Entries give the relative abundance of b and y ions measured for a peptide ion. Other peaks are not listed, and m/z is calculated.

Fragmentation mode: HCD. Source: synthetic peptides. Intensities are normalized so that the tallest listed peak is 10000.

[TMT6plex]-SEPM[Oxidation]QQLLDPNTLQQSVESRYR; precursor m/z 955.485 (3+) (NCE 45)
mz:175.119 ab:2900 y1; mz:291.161 ab:600 y4^2+; mz:317.202 ab:3799 b1; mz:338.182 ab:1100 y2; mz:446.245 ab:10000 b2; mz:448.733 ab:100 y7^2+; mz:494.283 ab:300 y3; mz:512.762 ab:200 y8^2+; mz:543.298 ab:2000 b3; mz:576.791 ab:300 y9^2+
mz:581.315 ab:1100 y4; mz:633.333 ab:300 y10^2+; mz:683.857 ab:300 y11^2+; mz:690.333 ab:1500 b4; mz:740.879 ab:300 y12^2+; mz:789.405 ab:4099 y13^2+; mz:809.426 ab:300 y6; mz:818.392 ab:1000 b5; mz:896.458 ab:500 y7; mz:903.461 ab:100 y15^2+
mz:946.450 ab:700 b6; mz:1024.517 ab:400 y8; mz:1059.534 ab:200 b7; mz:1152.576 ab:500 y9; mz:1172.618 ab:200 b8; mz:1577.803 ab:200 y13

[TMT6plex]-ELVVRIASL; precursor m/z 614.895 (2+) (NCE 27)
mz:219.134 ab:4167 y2; mz:290.171 ab:1666 y3; mz:359.213 ab:9307 b1; mz:413.771 ab:8750 b5^2+; mz:472.297 ab:3333 b2; mz:505.832 ab:5835 b7^2+; mz:549.348 ab:10000 b8^2+; mz:559.356 ab:8613 y5; mz:571.365 ab:8335 b3; mz:658.425 ab:2639 y6
mz:670.434 ab:2361 b4; mz:757.493 ab:3889 y7; mz:870.577 ab:5557 y8

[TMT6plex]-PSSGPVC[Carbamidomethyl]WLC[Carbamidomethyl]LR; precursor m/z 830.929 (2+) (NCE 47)
mz:175.119 ab:10000 y1; mz:288.203 ab:2300 y2; mz:327.223 ab:400 b1; mz:414.255 ab:3401 b2; mz:448.234 ab:1500 y3; mz:501.287 ab:3601 b3; mz:558.308 ab:9902 b4; mz:561.318 ab:1500 y4; mz:655.361 ab:1100 b5; mz:747.397 ab:1000 y5
mz:754.430 ab:4900 b6; mz:907.428 ab:700 y6; mz:914.460 ab:3201 b7; mz:1100.540 ab:400 b8; mz:1103.549 ab:300 y8; mz:1334.634 ab:300 y11; mz:1486.738 ab:400 b11

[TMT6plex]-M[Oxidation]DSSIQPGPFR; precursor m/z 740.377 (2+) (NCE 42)
mz:175.119 ab:7466 y1; mz:287.161 ab:141 y5^2+; mz:322.187 ab:282 y2; mz:377.206 ab:704 b1; mz:419.240 ab:1831 y3; mz:476.262 ab:1409 y4; mz:492.233 ab:563 b2; mz:573.314 ab:9438 y5; mz:579.265 ab:282 b3; mz:666.297 ab:1971 b4
mz:701.373 ab:1549 y6; mz:779.381 ab:704 b5; mz:814.457 ab:2534 y7; mz:901.489 ab:2817 y8; mz:907.439 ab:563 b6; mz:988.521 ab:10000 y9; mz:1103.548 ab:3804 y10; mz:1158.566 ab:704 b9

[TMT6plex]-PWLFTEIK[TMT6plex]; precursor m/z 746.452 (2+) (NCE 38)
mz:327.223 ab:700 b1; mz:376.276 ab:10000 y1; mz:489.360 ab:6899 y2; mz:513.302 ab:9702 b2; mz:618.402 ab:3501 y3; mz:626.386 ab:8701 b3; mz:719.450 ab:6602 y4; mz:773.455 ab:4800 b4; mz:866.518 ab:7998 y5; mz:874.502 ab:2100 b5
mz:979.603 ab:3501 y6; mz:1003.545 ab:4299 b6; mz:1116.629 ab:2000 b7; mz:1165.682 ab:1500 y7

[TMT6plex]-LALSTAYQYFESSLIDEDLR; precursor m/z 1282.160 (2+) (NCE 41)
mz:175.119 ab:2800 y1; mz:288.203 ab:10000 y2; mz:343.254 ab:4700 b1; mz:403.230 ab:500 y3; mz:414.291 ab:5498 b2; mz:527.375 ab:2500 b3; mz:532.273 ab:1801 y4; mz:614.407 ab:1600 b4; mz:647.299 ab:300 y5; mz:715.455 ab:1300 b5
mz:760.384 ab:200 y6; mz:786.492 ab:1500 b6; mz:873.468 ab:200 y7; mz:949.556 ab:600 b7; mz:960.500 ab:100 y8; mz:1047.532 ab:400 y9; mz:1077.614 ab:500 b8; mz:1240.677 ab:100 b9

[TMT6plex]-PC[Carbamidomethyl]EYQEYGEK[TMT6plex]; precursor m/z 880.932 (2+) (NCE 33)
mz:327.223 ab:400 b1; mz:376.276 ab:10000 y1; mz:487.254 ab:2300 b2; mz:505.318 ab:1600 y2; mz:562.340 ab:5601 y3; mz:616.296 ab:6001 b3; mz:725.403 ab:5898 y4; mz:779.360 ab:3000 b4; mz:854.446 ab:2800 y5; mz:907.418 ab:3101 b5
mz:982.504 ab:1899 y6; mz:1036.461 ab:3799 b6; mz:1145.568 ab:2300 y7; mz:1199.524 ab:1801 b7; mz:1256.546 ab:800 b8; mz:1274.610 ab:700 y8; mz:1385.588 ab:1700 b9; mz:1434.641 ab:400 y9

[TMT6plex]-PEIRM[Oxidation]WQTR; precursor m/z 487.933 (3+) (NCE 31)
mz:175.119 ab:2307 y1; mz:276.167 ab:513 y2; mz:363.229 ab:1538 b4^2+; mz:404.225 ab:769 y3; mz:436.747 ab:256 b5^2+; mz:456.266 ab:10000 b2; mz:503.766 ab:5259 y7^2+; mz:529.786 ab:256 b6^2+; mz:569.350 ab:769 b3; mz:590.305 ab:1666 y4
mz:593.816 ab:641 b7^2+; mz:644.339 ab:897 b8^2+; mz:737.340 ab:513 y5

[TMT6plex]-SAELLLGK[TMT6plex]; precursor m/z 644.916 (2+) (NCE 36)
mz:317.202 ab:3501 b1; mz:376.276 ab:6401 y1; mz:388.239 ab:3401 b2; mz:433.297 ab:10000 y2; mz:517.282 ab:8901 b3; mz:546.381 ab:8101 y3; mz:630.366 ab:6802 b4; mz:659.465 ab:5498 y4; mz:743.450 ab:9102 b5; mz:772.549 ab:3899 y5
mz:856.534 ab:6499 b6; mz:901.592 ab:3401 y6; mz:913.556 ab:1400 b7; mz:972.629 ab:1801 y7

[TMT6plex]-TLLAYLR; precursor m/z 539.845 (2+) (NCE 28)
mz:175.119 ab:10000 y1; mz:288.203 ab:600 y2; mz:331.218 ab:2100 b1; mz:444.302 ab:1700 b2; mz:451.266 ab:400 y3; mz:522.303 ab:1200 y4; mz:557.386 ab:2600 b3; mz:628.423 ab:6401 b4; mz:635.388 ab:1400 y5; mz:748.472 ab:1899 y6
mz:791.486 ab:6299 b5; mz:904.570 ab:3701 b6

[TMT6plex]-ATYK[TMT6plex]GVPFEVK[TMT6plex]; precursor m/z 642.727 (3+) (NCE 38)
mz:301.207 ab:1700 b1; mz:376.276 ab:4600 y1; mz:402.255 ab:1200 b2; mz:424.758 ab:600 y5^2+; mz:461.792 ab:1600 b4^2+; mz:475.344 ab:3201 y2; mz:490.302 ab:6602 b5^2+; mz:539.837 ab:10000 b6^2+; mz:565.318 ab:600 b3; mz:588.363 ab:200 b7^2+
mz:604.387 ab:2500 y3; mz:661.897 ab:800 b8^2+; mz:681.431 ab:500 y8^2+; mz:726.419 ab:2100 b9^2+; mz:751.455 ab:1500 y4; mz:762.963 ab:500 y9^2+; mz:775.953 ab:500 b10^2+; mz:813.487 ab:900 y10^2+; mz:848.508 ab:8599 y5; mz:947.576 ab:300 y6
mz:979.598 ab:800 b5; mz:1004.598 ab:700 y7; mz:1078.666 ab:900 b6; mz:1451.830 ab:100 b9

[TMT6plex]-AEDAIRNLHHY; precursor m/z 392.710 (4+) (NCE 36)
mz:182.081 ab:900 y1; mz:301.207 ab:10000 b1; mz:319.140 ab:4199 y2; mz:430.250 ab:4800 b2; mz:443.253 ab:1100 b6^2+; mz:456.199 ab:600 y3; mz:476.759 ab:500 y7^2+; mz:500.275 ab:1100 b7^2+; mz:512.278 ab:300 y8^2+; mz:545.277 ab:6401 b3
mz:556.817 ab:300 b8^2+; mz:569.791 ab:100 y9^2+; mz:616.314 ab:1100 b4; mz:625.346 ab:300 b9^2+; mz:729.398 ab:300 b5; mz:839.427 ab:100 y6

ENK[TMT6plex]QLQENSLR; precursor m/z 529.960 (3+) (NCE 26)
mz:175.119 ab:1000 y1; mz:244.093 ab:400 b2; mz:288.203 ab:300 y2; mz:301.179 ab:400 b3^2+; mz:365.208 ab:2400 b4^2+; mz:373.693 ab:700 y6^2+; mz:375.235 ab:800 y3; mz:421.750 ab:2100 b5^2+; mz:430.235 ab:700 y7^2+; mz:485.780 ab:800 b6^2+
mz:489.278 ab:1899 y4; mz:494.265 ab:1000 y8^2+; mz:550.301 ab:300 b7^2+; mz:601.351 ab:1500 b3; mz:618.321 ab:5098 y5; mz:672.893 ab:1600 y9^2+; mz:746.379 ab:10000 y6; mz:842.493 ab:700 b5; mz:859.463 ab:2800 y7; mz:987.522 ab:400 y8